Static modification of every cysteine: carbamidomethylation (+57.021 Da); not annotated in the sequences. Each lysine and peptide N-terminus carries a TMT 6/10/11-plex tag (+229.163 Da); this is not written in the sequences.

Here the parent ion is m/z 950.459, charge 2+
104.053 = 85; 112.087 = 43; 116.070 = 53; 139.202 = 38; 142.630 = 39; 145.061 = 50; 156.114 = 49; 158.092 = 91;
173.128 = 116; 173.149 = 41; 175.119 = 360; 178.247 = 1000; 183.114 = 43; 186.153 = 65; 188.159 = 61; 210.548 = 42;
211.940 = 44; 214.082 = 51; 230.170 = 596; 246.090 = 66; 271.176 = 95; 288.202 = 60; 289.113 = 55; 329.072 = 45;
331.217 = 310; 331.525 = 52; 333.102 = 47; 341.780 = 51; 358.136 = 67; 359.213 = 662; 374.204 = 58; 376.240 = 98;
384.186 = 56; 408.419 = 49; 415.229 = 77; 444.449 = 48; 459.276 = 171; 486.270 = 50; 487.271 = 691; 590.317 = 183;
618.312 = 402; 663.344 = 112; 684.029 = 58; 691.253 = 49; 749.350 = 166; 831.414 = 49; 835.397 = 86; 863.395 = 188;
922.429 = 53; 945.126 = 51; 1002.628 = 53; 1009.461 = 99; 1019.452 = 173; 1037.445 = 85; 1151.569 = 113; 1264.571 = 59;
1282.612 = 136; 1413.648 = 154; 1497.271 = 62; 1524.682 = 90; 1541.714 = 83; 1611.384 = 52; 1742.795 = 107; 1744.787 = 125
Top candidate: EQMMNSSISSGSGSLR (almost certain, 99%)
Mods: only the fixed ones
Elemental formula: C72[13C]4H131N22[15N]O29S2
Monoisotopic mass: 1898.9029 Da
Neutral mass: 1898.903 Da
Order taken from the database: I8-S9, S10-S14
Identified fragments: 175.119 (y1 +R), 288.202 (y2 +L), 663.344 (y7), 1151.569 (y12), 1282.612 (y13 +M), 1413.648 (y14 +M), 1541.714 (y15 +Q), 359.213 (b1 +E), 487.271 (b2 +Q), 618.312 (b3 +M), 749.350 (b4 +M), 863.395 (b5 +N), 1037.445 (b7 +SS), 158.092 (y1-NH3), 271.176 (y2-NH3), 415.229 (y4-NH3), 1524.682 (y15-NH3), 1019.452 (b7-H2O), 331.217 (a1), 459.276 (a2), 590.317 (a3), 835.397 (a5), 1009.461 (a7), 145.061 (internal SG), 246.090 (internal MN), 289.113 (internal NSS), 104.053 (M immonium), 112.087 (R-NH3 immonium), 230.170 (intact tag)

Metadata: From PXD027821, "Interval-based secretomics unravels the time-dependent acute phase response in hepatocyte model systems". Biological source: Homo sapiens. Digestion: trypsin. Acquisition was done on Q Exactive.